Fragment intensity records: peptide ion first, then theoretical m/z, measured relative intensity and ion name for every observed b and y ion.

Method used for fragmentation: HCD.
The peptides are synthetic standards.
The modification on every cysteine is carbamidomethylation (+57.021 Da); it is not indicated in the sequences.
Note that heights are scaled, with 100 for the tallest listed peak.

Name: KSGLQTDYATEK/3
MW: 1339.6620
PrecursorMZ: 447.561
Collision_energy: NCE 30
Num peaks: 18
137.081 4 b(3)^2
147.113 33 y(1)
216.134 7 b(2)
224.624 2 y(4)^2
257.653 11 b(5)^2
273.156 13 b(3)
276.155 27 y(2)
306.155 6 y(5)^2
377.203 71 y(3)
386.240 57 b(4)
448.240 100 y(4)
514.298 27 b(5)
611.304 89 y(5)
615.346 4 b(6)
726.330 45 y(6)
730.373 30 b(7)
827.378 41 y(7)
893.436 4 b(8)

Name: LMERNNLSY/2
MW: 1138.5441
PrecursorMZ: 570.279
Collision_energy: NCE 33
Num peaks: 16
182.081 79 y(1)
245.132 8 b(2)
269.113 56 y(2)
379.684 15 b(6)^2
436.226 5 b(7)^2
448.217 2 y(7)^2
479.742 5 b(8)^2
530.276 6 b(4)
610.283 2 y(5)
644.318 10 b(5)
758.361 100 b(6)
766.384 7 y(6)
871.445 40 b(7)
895.427 34 y(7)
958.477 24 b(8)
1026.467 16 y(8)

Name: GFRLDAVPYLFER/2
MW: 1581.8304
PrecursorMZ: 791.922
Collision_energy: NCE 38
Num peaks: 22
175.119 100 y(1)
205.097 28 b(2)
304.162 7 y(2)
361.198 39 b(3)
428.737 15 b(8)^2
451.230 9 y(3)
474.282 5 b(4)
564.314 10 y(4)
589.309 77 b(5)
660.346 30 b(6)
689.878 4 y(11)^2
727.377 5 y(5)
759.415 61 b(7)
824.430 92 y(6)
856.468 5 b(8)
923.499 18 y(7)
994.536 70 y(8)
1019.531 37 b(9)
1109.563 33 y(9)
1132.615 19 b(10)
1222.647 27 y(10)
1408.726 8 b(12)

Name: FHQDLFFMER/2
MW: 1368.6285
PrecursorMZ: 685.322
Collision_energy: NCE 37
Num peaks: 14
175.119 45 y(1)
285.135 100 b(2)
304.162 1 y(2)
413.193 11 b(3)
435.202 7 y(3)
479.229 2 y(7)^2
528.220 5 b(4)
582.270 11 y(4)
611.787 5 y(9)^2
729.339 17 y(5)
788.373 2 b(6)
842.423 48 y(6)
957.450 41 y(7)
1085.508 60 y(8)

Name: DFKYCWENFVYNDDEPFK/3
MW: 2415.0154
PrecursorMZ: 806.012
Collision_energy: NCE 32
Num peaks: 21
147.113 8 y(1)
263.103 6 b(2)
294.181 7 y(2)
391.234 57 y(3)
514.222 5 y(8)^2
515.210 6 b(7)^2
520.277 14 y(4)
554.261 7 b(4)
572.232 4 b(8)^2
635.304 13 y(5)
645.766 17 b(9)^2
714.292 14 b(5)
750.330 18 y(6)
864.373 44 y(7)
900.371 13 b(6)
1027.437 100 y(8)
1029.413 26 b(7)
1126.505 26 y(9)
1143.456 14 b(8)
1290.525 7 b(9)
1389.593 3 b(10)

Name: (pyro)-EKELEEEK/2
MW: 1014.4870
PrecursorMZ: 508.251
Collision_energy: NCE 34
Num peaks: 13
147.113 44 y(1)
240.134 100 b(2)
276.155 50 y(2)
369.177 64 b(3)
405.198 26 y(3)
452.735 4 y(7)^2
482.261 18 b(4)
534.241 42 y(4)
611.304 8 b(5)
647.325 38 y(5)
740.346 6 b(6)
776.367 37 y(6)
869.389 2 b(7)

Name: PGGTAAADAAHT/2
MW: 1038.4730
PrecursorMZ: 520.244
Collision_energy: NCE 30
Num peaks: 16
155.081 54 b(2)
212.103 37 b(3)
257.124 68 y(2)
313.151 44 b(4)
328.162 22 y(3)
384.188 24 b(5)
399.199 36 y(4)
455.225 19 b(6)
460.715 33 b(11)^2
585.263 40 y(6)
656.300 35 y(7)
727.337 34 y(8)
783.363 30 b(10)
828.385 18 y(9)
885.406 33 y(10)
942.428 100 y(11)

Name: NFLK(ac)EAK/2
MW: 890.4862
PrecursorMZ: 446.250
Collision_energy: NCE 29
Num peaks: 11
147.113 21 y(1)
218.150 17 y(2)
262.119 19 b(2)
315.695 2 y(5)^2
347.193 13 y(3)
373.198 2 b(6)^2
375.203 10 b(3)
389.229 9 y(6)^2
517.298 59 y(4)
630.382 100 y(5)
777.451 18 y(6)